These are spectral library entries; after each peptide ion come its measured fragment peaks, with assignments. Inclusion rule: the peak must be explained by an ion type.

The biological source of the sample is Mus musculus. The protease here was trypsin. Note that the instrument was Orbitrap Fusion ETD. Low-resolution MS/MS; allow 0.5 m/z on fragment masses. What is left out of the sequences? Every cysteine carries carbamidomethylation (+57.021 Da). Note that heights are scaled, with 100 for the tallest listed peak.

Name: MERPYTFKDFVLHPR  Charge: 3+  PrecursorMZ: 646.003
522.32/59 y4
584.89/76 b9(2+)
621.35/100 y5
622.42/52 y5 13C
764.48/50 b12(2+)
768.50/71 y6
832.96/44 b13(2+)
883.43/72 y7
884.45/41 y7 13C
925.40/44 b7
926.37/29 b7 13C
Assignment confidence: 0.99